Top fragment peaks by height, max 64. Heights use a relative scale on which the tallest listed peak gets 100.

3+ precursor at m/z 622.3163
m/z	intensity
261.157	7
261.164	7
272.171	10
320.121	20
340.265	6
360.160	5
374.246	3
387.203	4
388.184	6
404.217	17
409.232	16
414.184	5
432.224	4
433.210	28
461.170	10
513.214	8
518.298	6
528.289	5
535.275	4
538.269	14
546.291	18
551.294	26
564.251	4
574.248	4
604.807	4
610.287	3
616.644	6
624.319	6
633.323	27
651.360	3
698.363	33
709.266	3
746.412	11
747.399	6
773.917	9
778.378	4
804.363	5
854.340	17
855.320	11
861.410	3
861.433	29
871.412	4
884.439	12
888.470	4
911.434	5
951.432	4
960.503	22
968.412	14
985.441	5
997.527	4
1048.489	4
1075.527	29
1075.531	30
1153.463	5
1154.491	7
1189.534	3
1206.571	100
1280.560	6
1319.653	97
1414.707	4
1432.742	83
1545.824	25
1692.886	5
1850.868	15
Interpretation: GDFLIIMDVDLSHHPR
Reliability: confident
Molecular formula: C83H129N23O24S
Calculated monoisotopic mass: 1863.9302 Da
Precursor mass error: -1.7 ppm
Backbone bonds with an ion: 13 of 15
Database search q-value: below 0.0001
Residues whose order the peaks leave open: G1-D2, P15-R16
Peak identities: 272.171 y2 +PR, 409.232 y3 +H, 633.323 y5 +SH, 746.412 y6 +L, 861.433 y7 +D, 960.503 y8 +V, 1075.527 y9 +D, 538.269 y9²⁺, 1206.571 y10 +M, 1432.742 y12 +II, 1545.824 y13 +L, 1692.886 y14 +F, 320.121 b3 +GDF, 433.210 b4 +L, 546.291 b5 +I, 1319.653 b12, 1189.534 y10-NH3, 528.289 b5-H2O, 518.298 a5, 616.644 precursor-NH3³⁺, 360.160 internal IMD, 374.246 internal FLI, 461.170 internal MDVD

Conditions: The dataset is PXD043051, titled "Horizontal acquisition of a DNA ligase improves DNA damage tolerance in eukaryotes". The analysed material came from Adineta vaga. Sample conditions: material: whole animal soluble protein extract. Digested with trypsin. Mass spectrometer used: timsTOF Pro.